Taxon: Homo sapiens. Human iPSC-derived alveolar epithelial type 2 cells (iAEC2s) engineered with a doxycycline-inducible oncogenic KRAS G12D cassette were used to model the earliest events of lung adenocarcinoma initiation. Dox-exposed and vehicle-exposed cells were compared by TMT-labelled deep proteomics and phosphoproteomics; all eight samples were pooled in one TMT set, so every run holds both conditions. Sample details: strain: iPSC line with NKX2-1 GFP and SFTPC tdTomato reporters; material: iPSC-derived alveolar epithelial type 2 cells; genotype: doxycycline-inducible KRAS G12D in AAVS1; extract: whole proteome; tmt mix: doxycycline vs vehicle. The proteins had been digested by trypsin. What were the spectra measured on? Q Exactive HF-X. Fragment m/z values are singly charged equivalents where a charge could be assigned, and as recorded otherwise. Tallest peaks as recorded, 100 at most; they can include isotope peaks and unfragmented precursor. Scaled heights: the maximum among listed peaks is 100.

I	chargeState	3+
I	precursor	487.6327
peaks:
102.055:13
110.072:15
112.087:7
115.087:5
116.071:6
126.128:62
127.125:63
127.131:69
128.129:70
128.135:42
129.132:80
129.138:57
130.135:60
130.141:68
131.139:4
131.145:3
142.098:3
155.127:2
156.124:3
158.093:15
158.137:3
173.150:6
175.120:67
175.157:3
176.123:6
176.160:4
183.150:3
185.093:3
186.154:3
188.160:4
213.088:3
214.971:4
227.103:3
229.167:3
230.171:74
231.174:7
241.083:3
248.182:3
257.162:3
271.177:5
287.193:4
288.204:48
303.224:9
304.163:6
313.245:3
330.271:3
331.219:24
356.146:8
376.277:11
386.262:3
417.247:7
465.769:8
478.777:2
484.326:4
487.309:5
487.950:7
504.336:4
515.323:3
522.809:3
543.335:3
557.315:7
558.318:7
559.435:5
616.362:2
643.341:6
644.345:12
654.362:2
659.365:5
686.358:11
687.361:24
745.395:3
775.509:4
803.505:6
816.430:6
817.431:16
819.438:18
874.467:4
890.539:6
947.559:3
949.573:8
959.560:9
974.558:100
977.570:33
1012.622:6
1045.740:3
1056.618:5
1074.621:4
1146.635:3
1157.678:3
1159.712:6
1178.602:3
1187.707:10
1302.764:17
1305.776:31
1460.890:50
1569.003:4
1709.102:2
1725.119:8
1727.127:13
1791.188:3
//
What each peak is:
102.055: immonium E
112.087: immonium R-NH3
126.128: tag reporter
127.125: tag reporter
127.131: tag reporter
128.129: tag reporter
128.135: tag reporter
129.132: tag reporter
129.138: tag reporter
130.135: tag reporter
130.141: tag reporter
131.139: tag reporter
131.145: tag reporter
158.093: y1-NH3
175.120: y1
176.123: y1 M+1
230.171: tag ion
231.174: tag ion M+1
257.162: y2-NH3
484.326: y4
559.435: a1
775.509: a3
803.505: b3
874.467: y8
890.539: b4
949.573: a5
959.560: b5-H2O
977.570: b5
1056.618: b6-H2O
1074.621: b6
1159.712: a7
1187.707: b7
1460.890: p
Peptide matches:
  [TMT6plex]-K[TMT6plex]SESSPIVR	near certain, 99%
Modifications: a TMT 6/10/11-plex tag on the N-terminus and a TMT 6/10/11-plex tag on K1 | Calculated monoisotopic mass: 1459.8764 Da | Error: -0.1 ppm | Backbone bonds with an ion: 7 of 8 | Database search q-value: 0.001 | Protein match: Centromere protein C (CENPC, Q03188) | Protein's organism: Homo sapiens | Observed mass: 1459.876 Da | Order not fixed by the main ion series: S2-E3